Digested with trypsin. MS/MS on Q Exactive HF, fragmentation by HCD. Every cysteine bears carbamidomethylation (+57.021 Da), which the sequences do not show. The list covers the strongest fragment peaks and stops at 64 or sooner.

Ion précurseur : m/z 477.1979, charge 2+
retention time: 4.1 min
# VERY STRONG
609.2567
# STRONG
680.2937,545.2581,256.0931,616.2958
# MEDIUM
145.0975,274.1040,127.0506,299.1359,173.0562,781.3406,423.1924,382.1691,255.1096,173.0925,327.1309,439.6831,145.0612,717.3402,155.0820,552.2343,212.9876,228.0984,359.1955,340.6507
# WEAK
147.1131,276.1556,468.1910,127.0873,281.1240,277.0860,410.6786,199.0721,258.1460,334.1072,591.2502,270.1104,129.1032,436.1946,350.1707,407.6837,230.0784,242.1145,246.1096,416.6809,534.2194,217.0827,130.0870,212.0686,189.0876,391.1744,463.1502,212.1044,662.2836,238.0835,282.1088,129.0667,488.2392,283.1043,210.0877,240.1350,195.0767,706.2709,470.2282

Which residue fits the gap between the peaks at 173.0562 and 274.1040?
The gap is 101.0478, which matches threonine (T), residue mass 101.0477.

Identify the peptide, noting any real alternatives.
1) GDTAGEM(+15.99)EK: 99%

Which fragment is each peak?
  129.0667 int. AG
  129.1032 y1-H2O
  130.0870 y1-NH3
  145.0612 a2
  145.0975 int. TA-CO
  147.1131 y1
  155.0820 int. TA-H2O
  173.0562 b2
  173.0925 int. TA
  189.0876 int. DT-CO
  199.0721 int. DT-H2O
  217.0827 int. DT
  246.1096 a3
  256.0931 b3-H2O
  258.1460 y2-H2O
  274.1040 b3
  276.1556 y2
  277.0860 int. EM(+15.99)
  327.1309 b4-H2O
  334.1072 int. GEM(+15.99)
  340.6507 y6++
  359.1955 y3-CH4SO
  382.1691 y7-H2O++
  391.1744 y7++
  423.1924 y3
  439.6831 y8-H2O++
  463.1502 int. GEM(+15.99)E
  468.1910 prec-H2O++
  488.2392 y4-CH4SO
  534.2194 y4-H2O
  545.2581 y5-CH4SO
  552.2343 y4
  591.2502 y5-H2O
  609.2567 y5
  616.2958 y6-CH4SO
  662.2836 y6-H2O
  680.2937 y6
  717.3402 y7-CH4SO
  781.3406 y7

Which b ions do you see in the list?
b2 and b3.

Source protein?
Serpin peptidase inhibitor, clade B (Ovalbumin), member 1, like 2 isoform X1 (serpinb1l2, A0AC58I4J5), residues 48 to 56 (shared; other genes: 1).

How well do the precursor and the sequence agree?
Error in ppm: +0.5 (calculated m/z 477.1977).